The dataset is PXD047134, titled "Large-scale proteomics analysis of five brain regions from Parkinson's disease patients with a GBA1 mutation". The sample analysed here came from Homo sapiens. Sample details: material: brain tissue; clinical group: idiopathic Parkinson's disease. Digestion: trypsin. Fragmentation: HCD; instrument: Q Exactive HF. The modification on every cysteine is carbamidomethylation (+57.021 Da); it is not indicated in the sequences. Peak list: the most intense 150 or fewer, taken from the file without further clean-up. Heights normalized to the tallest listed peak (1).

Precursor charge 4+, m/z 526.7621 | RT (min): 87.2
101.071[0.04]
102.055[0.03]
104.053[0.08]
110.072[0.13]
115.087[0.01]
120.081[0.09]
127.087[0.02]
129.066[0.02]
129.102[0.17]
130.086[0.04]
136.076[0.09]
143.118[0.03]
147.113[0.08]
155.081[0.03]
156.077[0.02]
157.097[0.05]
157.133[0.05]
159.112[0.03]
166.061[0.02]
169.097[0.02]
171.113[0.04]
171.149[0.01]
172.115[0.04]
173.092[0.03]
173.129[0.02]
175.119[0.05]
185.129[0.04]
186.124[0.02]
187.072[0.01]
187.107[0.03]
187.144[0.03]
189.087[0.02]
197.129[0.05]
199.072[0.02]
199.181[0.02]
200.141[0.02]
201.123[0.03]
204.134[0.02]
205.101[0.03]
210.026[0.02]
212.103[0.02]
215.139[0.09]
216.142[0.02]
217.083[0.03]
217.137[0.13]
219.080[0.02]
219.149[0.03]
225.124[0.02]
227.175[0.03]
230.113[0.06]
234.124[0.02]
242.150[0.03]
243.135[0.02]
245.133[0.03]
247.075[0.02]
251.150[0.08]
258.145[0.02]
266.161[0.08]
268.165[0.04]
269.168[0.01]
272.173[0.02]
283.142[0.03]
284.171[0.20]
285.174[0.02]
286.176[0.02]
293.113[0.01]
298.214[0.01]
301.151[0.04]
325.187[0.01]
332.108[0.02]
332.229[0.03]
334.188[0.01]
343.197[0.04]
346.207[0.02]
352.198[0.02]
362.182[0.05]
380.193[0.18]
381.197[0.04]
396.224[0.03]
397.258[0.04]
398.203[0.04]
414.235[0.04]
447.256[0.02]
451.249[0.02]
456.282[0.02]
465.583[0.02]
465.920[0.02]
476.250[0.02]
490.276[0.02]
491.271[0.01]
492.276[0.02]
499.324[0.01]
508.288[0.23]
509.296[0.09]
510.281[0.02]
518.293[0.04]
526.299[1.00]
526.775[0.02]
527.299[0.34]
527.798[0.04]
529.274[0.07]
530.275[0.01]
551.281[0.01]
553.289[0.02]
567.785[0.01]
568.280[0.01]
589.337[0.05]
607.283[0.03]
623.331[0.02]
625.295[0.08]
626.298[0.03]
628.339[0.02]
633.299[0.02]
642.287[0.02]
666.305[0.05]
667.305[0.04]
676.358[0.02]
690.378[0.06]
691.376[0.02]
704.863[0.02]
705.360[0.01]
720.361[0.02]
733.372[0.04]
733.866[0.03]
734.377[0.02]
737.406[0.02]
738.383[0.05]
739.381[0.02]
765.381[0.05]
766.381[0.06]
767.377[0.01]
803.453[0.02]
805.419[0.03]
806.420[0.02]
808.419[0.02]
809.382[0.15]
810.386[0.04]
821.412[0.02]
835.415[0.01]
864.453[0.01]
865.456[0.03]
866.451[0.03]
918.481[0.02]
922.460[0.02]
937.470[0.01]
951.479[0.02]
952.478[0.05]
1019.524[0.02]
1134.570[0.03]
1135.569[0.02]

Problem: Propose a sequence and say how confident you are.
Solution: LHTTGDLTMDTDLTAAN(+0.98)GKK (fairly high, 95%)

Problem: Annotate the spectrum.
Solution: 147.11 -> y1, 332.23 -> y3, 447.26 -> y4, 518.29 -> y5, 589.34 -> y6, 690.38 -> y7, 803.45 -> y8, 918.48 -> y9, 1019.52 -> y10, 510.28 -> y10 2+, 1134.57 -> y11, 567.79 -> y11 2+, 633.30 -> y12 2+, 251.15 -> b2, 352.20 -> b3, 625.30 -> b6, 738.38 -> b7, 129.10 -> y1-H2O, 130.09 -> y1-NH3, 334.19 -> b3-H2O, 607.28 -> b6-H2O, 720.36 -> b7-H2O, 821.41 -> b8-H2O, 642.29 -> b12-H2O 2+, 268.17 -> int. LTA-H2O, 286.18 -> int. LTA, 301.15 -> int. N(+0.98)GK, 332.11 -> int. DTD, 104.05 -> immonium M, 110.07 -> immonium H, 269.17 -> int. LTA-H2O isotope, 626.30 -> b6 isotope, 691.38 -> y7 isotope, 739.38 -> b7 isotope, 1135.57 -> y11 isotope

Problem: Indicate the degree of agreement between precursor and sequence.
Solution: The theoretical m/z is 526.7611, which gives an error of +1.8 ppm.

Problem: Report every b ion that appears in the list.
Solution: b2, b3, b6 and b7.

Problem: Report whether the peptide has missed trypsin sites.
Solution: Uncut after K19; total 1.

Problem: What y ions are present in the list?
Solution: y1, y3, y4, y5, y6, y7, y8, y9, y10, y11 and y12.